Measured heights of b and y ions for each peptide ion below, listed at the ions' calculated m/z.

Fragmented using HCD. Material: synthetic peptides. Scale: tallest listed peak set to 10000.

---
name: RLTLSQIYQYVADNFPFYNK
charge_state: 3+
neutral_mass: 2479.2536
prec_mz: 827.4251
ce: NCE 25
mz_array: [147.113, 261.156, 406.753, 424.219, 488.285, 552.314, 633.846, 668.340, 683.380, 699.415, 776.412, 812.499, 815.409, 906.968, 929.452, 975.562, 1044.479, 1103.621, 1115.516, 1214.584, 1266.684, 1365.753, 1377.647, 1505.706]
intensity_array: [1550, 3625, 1425, 1555, 1755, 3804, 10000, 7070, 2122, 3025, 884, 8594, 2517, 3564, 1719, 2874, 3860, 5449, 7686, 4634, 2756, 1285, 2365, 750]
ion: ["y1", "y2", "b7(2+)", "y3", "b8(2+)", "b9(2+)", "b10(2+)", "y5", "b11(2+)", "b6", "b13(2+)", "b7", "y6", "b15(2+)", "y7", "b8", "y8", "b9", "y9", "y10", "b10", "b11", "y11", "y12"]

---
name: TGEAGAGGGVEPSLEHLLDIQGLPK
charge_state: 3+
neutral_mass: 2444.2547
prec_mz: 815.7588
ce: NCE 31
mz_array: [147.113, 159.076, 244.166, 288.119, 359.156, 414.271, 416.178, 487.215, 542.330, 655.414, 770.441, 780.443, 844.965, 883.525, 894.499, 923.009, 951.520, 980.031, 1015.549, 1044.060, 1079.579, 1133.668, 1262.710, 1559.879]
intensity_array: [1650, 4146, 10000, 6577, 2844, 1298, 1477, 1211, 967, 1589, 1211, 7729, 2612, 1271, 1049, 1403, 2949, 8926, 3027, 5732, 3013, 2130, 771, 2280]
ion: ["y1", "b2", "y2", "b3", "b4", "y4", "b5", "b6", "y5", "y6", "y7", "y14(2+)", "y15(2+)", "y8", "y16(2+)", "y17(2+)", "y18(2+)", "y19(2+)", "y20(2+)", "y21(2+)", "y22(2+)", "y10", "y11", "y14"]

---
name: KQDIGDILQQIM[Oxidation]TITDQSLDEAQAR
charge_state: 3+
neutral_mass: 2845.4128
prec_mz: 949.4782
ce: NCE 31
mz_array: [175.119, 246.156, 257.161, 372.188, 374.215, 385.706, 442.248, 445.252, 485.272, 506.277, 509.252, 542.293, 570.306, 574.294, 617.289, 626.848, 657.320, 673.831, 689.321, 700.366, 750.890, 770.404, 797.872, 802.405, 807.432, 854.415, 857.956, 883.488, 889.437, 915.469, 918.444, 1011.547, 1017.496, 1132.523, 1139.605, 1233.571, 1252.690, 1346.655, 1399.725, 1447.702, 1500.773, 1594.738, 1613.857, 1707.822]
intensity_array: [1182, 1714, 321, 1042, 1758, 182, 531, 2128, 1575, 781, 234, 376, 2137, 3101, 356, 733, 1813, 176, 4250, 627, 1080, 3945, 201, 3276, 171, 172, 299, 4495, 5098, 249, 185, 2996, 2871, 3962, 2971, 10000, 2190, 1508, 473, 2123, 311, 1248, 261, 167]
ion: ["y1", "y2", "b2", "b3", "y3", "b7(2+)", "b8(2+)", "y4", "b4", "b9(2+)", "y9(2+)", "b5", "b10(2+)", "y5", "y11(2+)", "b11(2+)", "b6", "y12(2+)", "y6", "b12(2+)", "b13(2+)", "b7", "y14(2+)", "y7", "b14(2+)", "y15(2+)", "b15(2+)", "b8", "y8", "b16(2+)", "y16(2+)", "b9", "y9", "y10", "b10", "y11", "b11", "y12", "b12", "y13", "b13", "y14", "b14", "y15"]

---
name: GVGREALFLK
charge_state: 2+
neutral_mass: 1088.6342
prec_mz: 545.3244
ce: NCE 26
mz_array: [147.113, 260.197, 407.265, 415.730, 472.272, 570.299, 683.383, 830.452, 933.552, 943.536]
intensity_array: [5425, 3638, 541, 1261, 388, 319, 3003, 10000, 346, 9209]
ion: ["y1", "y2", "y3", "b8(2+)", "b9(2+)", "b6", "b7", "b8", "y8", "b9"]